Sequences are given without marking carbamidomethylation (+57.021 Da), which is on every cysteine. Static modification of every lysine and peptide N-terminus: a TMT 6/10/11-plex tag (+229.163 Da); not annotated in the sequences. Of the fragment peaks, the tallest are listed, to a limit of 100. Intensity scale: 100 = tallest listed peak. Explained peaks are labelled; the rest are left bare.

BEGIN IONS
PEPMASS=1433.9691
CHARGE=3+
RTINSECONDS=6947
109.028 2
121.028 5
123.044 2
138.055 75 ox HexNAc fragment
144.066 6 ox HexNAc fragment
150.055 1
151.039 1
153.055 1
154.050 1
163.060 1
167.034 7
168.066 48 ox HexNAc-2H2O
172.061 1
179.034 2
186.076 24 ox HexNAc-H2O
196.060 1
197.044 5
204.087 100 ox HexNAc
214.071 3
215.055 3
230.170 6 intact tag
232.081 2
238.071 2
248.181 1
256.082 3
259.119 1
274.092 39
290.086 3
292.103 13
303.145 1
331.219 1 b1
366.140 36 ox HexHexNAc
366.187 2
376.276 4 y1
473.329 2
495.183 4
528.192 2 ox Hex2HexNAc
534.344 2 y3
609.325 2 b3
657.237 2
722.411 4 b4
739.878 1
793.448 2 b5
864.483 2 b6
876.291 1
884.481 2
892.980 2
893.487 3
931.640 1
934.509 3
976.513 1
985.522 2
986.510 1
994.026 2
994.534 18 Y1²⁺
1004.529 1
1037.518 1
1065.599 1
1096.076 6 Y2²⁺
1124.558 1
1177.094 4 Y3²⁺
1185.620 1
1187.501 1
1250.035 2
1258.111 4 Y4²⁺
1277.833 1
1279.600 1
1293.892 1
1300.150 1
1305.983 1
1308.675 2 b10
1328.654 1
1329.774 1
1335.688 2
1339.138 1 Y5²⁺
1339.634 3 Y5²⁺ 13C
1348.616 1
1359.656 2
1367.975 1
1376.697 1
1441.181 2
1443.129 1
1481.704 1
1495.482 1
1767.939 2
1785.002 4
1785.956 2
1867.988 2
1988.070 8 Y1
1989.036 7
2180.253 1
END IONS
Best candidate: TFMLAASWNGTK carrying about 2515 Da of N-glycan of unsettled composition
Certainty: probable
Could also be: none close

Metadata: Taxon: Bos taurus. Recorded for this sample: material: serum; time: 12-24 h after calving; mixed groups: retained placenta and physiologic puerperium samples plus pooled internal standard. Protein digestion was performed with trypsin. Tandem mass spectra were obtained on Q Exactive.